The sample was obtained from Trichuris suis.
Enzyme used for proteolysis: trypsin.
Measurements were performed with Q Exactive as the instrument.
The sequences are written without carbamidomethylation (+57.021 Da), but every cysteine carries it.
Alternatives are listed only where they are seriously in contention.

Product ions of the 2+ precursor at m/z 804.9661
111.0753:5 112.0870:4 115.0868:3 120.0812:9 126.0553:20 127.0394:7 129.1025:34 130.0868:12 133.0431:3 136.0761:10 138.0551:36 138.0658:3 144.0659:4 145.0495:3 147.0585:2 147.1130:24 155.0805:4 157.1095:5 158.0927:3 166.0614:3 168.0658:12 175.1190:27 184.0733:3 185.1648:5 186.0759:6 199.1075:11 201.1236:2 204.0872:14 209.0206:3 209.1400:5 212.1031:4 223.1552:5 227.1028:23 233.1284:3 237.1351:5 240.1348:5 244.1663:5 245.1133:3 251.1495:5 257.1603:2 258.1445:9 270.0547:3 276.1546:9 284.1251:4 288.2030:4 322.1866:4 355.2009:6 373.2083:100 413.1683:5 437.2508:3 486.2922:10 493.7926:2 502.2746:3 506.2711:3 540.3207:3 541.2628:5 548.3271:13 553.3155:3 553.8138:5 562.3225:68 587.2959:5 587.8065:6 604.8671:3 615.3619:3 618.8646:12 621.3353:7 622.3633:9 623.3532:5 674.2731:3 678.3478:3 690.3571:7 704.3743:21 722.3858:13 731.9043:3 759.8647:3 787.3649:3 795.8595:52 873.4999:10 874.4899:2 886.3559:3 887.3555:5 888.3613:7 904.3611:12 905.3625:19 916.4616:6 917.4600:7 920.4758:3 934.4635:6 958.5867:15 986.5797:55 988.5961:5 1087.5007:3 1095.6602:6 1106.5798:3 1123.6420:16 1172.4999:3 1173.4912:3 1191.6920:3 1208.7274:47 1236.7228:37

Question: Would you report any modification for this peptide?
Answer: Modifications to report: none.

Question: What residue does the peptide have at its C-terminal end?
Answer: Lysine (K).

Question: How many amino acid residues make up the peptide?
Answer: 15 residues in total.

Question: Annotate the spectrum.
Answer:
  147.1130 y1 +K
  276.1546 y2 +E
  373.2083 y3 +P
  486.2922 y4 +I
  623.3532 y5 +H
  622.3633 b6
  873.4999 b9 +PPG
  437.2508 b9++
  986.5797 b10 +I
  493.7926 b10++
  1123.6420 b11 +H
  562.3225 b11++
  1236.7228 b12 +I
  618.8646 b12++
  129.1025 y1-H2O
  130.0868 y1-NH3
  258.1445 y2-H2O
  355.2009 y3-H2O
  237.1351 b2-NH3
  553.3155 b11-H2O++
  553.8138 b11-NH3++
  958.5867 a10
  1208.7274 a12
  502.2746 int PPGIH
  615.3619 int PPGIHI
  112.0870 Imm-R-NH3

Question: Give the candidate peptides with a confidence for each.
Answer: RPPVATPPGIHIPEK - 99%

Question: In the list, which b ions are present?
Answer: b6, b9, b10, b11 and b12.

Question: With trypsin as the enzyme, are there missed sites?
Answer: None were missed.

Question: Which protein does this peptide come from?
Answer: Uncharacterized protein (M513_10152, A0A085LVK4), residues 231 to 245 (not unique: other genes encoding it, 1).

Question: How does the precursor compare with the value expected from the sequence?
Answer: theoretical_mz=804.9647; error=+1.8 ppm.